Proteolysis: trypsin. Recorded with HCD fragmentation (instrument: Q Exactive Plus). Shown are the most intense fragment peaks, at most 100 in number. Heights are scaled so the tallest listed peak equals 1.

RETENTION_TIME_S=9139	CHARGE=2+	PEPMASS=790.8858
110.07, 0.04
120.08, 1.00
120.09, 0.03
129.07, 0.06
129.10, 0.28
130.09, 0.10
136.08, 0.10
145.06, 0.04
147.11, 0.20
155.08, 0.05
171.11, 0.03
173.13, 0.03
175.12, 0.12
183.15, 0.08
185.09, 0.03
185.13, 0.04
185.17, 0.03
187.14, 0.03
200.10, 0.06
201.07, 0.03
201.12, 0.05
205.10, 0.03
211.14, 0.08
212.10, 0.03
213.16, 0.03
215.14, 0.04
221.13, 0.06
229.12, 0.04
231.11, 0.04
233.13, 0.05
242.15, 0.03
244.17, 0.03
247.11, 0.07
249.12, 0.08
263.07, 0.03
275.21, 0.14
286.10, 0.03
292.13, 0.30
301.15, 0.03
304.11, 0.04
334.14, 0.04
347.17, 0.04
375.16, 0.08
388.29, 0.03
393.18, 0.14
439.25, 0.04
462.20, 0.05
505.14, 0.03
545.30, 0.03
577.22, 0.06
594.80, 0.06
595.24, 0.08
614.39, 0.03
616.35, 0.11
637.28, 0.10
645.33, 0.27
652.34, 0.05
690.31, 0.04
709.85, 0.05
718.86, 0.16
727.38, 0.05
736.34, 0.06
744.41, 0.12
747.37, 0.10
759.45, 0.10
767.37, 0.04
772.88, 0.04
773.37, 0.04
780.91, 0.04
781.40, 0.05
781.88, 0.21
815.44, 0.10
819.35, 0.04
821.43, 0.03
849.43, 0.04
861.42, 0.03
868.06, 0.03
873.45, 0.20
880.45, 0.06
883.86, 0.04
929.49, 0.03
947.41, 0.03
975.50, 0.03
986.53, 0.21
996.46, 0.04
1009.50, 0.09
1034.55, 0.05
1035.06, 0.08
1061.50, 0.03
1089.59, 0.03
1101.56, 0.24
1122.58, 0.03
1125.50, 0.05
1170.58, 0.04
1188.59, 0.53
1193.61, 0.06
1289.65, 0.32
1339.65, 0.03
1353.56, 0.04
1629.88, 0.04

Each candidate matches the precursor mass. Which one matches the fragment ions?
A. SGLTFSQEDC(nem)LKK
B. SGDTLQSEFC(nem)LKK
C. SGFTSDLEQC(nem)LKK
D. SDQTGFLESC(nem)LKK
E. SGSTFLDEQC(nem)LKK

C = SGFTSDLEQC(nem)LKK. Matching the b and y ions to the spectrum gives 7 for A, 7 for B, 18 for C, 5 for D and 10 for E.

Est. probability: 99%
Explained peaks:
* 147.11 = y1
* 275.21 = y2
* 388.29 = y3
* 616.35 = y4
* 744.41 = y5
* 873.45 = y6
* 986.53 = y7
* 1101.56 = y8
* 1188.59 = y9
* 594.80 = y9(2+)
* 1289.65 = y10
* 645.33 = y10(2+)
* 718.86 = y11(2+)
* 747.37 = y12(2+)
* 145.06 = b2
* 292.13 = b3
* 393.18 = b4
* 595.24 = b6
* 129.10 = y1-18
* 130.09 = y1-17
* 727.38 = y5-17
* 1170.58 = y9-18
* 709.85 = y11-18(2+)
* 375.16 = b4-18
* 462.20 = b5-18
* 577.22 = b6-18
* 690.31 = b7-18
* 819.35 = b8-18
* 947.41 = b9-18
* 781.88 = parent-18(2+)
* 201.12 = internal DL-28
* 205.10 = internal GF
* 221.13 = internal FT-28
* 229.12 = internal DL
* 231.11 = internal FT-18
* 249.12 = internal FT
* 286.10 = internal TSD-18
* 304.11 = internal TSD
* 120.08 = imm F
Probable co-eluting peptide: M(ox)IQALELDSNLYR, charge 2, m/z 791.40; its peaks: y1 175.12, y5 652.34, y6 767.37, b7 815.44, y7 880.45, y8 1009.50, y9 1122.58